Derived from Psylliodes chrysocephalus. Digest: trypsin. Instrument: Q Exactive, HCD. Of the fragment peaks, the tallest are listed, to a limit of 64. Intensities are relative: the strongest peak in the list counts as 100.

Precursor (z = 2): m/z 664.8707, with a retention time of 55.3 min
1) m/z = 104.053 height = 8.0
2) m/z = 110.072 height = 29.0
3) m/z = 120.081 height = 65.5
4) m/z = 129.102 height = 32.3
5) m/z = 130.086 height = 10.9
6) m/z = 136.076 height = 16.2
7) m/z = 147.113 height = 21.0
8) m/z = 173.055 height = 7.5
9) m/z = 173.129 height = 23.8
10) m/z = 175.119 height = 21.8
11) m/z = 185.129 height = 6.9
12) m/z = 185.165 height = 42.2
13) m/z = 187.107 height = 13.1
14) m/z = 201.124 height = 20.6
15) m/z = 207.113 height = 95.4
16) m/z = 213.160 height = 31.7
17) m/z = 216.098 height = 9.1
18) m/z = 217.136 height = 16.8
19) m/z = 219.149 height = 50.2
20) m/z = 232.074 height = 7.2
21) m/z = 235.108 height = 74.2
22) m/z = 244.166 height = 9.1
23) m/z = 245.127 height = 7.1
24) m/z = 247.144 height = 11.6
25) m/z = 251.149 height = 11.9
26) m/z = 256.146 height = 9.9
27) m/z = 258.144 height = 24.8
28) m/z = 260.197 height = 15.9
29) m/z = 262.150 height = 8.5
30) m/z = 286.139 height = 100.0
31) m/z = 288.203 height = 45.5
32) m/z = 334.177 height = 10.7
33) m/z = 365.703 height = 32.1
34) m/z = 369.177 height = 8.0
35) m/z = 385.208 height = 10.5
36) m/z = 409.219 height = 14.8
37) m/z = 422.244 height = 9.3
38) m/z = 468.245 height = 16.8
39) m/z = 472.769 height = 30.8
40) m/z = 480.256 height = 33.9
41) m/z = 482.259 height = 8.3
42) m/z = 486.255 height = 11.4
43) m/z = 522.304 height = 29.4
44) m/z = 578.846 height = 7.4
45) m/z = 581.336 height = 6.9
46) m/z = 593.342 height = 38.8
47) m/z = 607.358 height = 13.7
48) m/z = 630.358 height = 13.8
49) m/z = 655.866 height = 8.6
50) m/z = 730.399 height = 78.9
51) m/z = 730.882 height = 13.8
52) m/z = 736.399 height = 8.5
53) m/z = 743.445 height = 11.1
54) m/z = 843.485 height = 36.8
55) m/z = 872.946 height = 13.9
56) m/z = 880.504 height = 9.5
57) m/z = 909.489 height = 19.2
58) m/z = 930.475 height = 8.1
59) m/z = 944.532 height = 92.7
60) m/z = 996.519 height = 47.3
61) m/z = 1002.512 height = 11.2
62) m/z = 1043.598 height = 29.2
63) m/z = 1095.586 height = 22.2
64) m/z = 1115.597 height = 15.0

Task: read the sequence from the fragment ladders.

The precursor ion (m/z 664.8707, charge 2+) has a neutral mass of 1327.727 Da.

The y-ion series, read from the C-terminus, with a start of 19.018 (water plus a proton):
y1 175.119: +156.101 = R
y2 262.150: +87.031 = S
y3 409.219: +147.069 = F
y4 480.256: +71.037 = A
y5 593.342: +113.086 = L/I
y6 730.399: +137.057 = H
y7 843.485: +113.086 = L/I
y8 944.532: +101.047 = T
y9 1043.598: +99.066 = V
From the last y ion to the intact peptide (MH+): 285.14 = a gap (could be E + R, or V + W, in either order)

b series, reading in from the N-terminus, initial value a proton (1.007):
b2 173.055: +172.048 = a gap (could be D + G, in either order)
b3 286.139: +113.084 = L/I
b4 385.208: +99.069 = V
b5 486.255: +101.047 = T
b7 736.399: +250.144 = a gap (could be H + L/I, in either order)

Together the steps give [172.048]LVTLHLAFSR, with each open stretch written as its mass. Any L could be I.

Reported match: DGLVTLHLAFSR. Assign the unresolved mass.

DG weighs 172.048, for the gap of 172.048.
The peptide's calculated mass is 1327.725 Da.

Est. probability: 99%
Peak assignments: 175.12 is y1, 262.15 is y2, 409.22 is y3, 480.26 is y4, 593.34 is y5, 730.40 is y6, 365.70 is y6(2+), 843.49 is y7, 422.24 is y7(2+), 944.53 is y8, 472.77 is y8(2+), 1043.60 is y9, 522.30 is y9(2+), 578.85 is y10(2+), 607.36 is y11(2+), 173.06 is b2, 286.14 is b3, 385.21 is b4, 486.26 is b5, 736.40 is b7, 245.13 is y2-17, 468.25 is b5-18, 258.14 is a3, 655.87 is prec-18(2+), 173.13 is int. VT-28, 185.13 is int. LA, 185.17 is int. LV-28, 201.12 is int. VT, 213.16 is int. LV, 251.15 is int. LH, 110.07 is imm H, 120.08 is imm F
Apparently also in the isolation window: SFVSGSNFMIIK, 2+, precursor 665.35. Ions: 147.11 is y1, 235.11 is b2, 260.20 is y2, 334.18 is b3, 909.49 is y8, 996.52 is y9, 1095.59 is y10